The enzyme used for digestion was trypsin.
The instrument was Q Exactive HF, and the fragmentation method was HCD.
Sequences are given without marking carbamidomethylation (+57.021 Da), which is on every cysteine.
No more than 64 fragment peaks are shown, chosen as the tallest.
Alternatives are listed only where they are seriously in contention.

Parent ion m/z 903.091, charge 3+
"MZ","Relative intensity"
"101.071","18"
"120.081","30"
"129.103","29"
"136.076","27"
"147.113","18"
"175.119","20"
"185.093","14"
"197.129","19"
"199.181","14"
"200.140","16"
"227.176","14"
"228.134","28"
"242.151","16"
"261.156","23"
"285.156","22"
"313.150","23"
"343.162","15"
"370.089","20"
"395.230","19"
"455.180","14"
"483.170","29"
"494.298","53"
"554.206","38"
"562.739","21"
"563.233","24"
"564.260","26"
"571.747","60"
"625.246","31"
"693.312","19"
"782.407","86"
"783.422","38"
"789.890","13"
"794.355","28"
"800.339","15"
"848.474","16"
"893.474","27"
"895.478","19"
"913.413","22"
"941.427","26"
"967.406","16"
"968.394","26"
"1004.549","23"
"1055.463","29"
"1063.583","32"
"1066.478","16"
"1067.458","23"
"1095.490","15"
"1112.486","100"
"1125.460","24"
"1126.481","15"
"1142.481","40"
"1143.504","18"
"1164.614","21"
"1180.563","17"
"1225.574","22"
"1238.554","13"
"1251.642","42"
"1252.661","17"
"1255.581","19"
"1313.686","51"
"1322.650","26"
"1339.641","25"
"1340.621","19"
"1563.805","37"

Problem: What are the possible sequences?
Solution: QNHYQELNDILNLGNFTESTDGGK
Confidence: 99%

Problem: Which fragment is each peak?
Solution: 147.113 [y1], 261.156 [y3], 564.260 [y6], 693.312 [y7], 794.355 [y8], 941.427 [y9], 1055.463 [y10], 1112.486 [y11], 1225.574 [y12], 800.339 [b6], 913.413 [b7], 1142.481 [b9], 571.747 [b9^2+], 1255.581 [b10], 129.103 [y1-18], 1125.460 [b9-17], 562.739 [b9-18^2+], 563.233 [b9-17^2+], 1238.554 [b10-17], 789.890 [b13-17^2+], 101.071 [a1], 285.156 [int(NLG)], 343.162 [int(LND)], 120.081 [immonium F], 136.076 [immonium Y]
Looks chimeric with: AAVPSGASTGIYEALELR (2+, m/z 902.98): 175.119 [y1], 242.151 [b3], 893.474 [y7], 1063.583 [y9], 1563.805 [y15]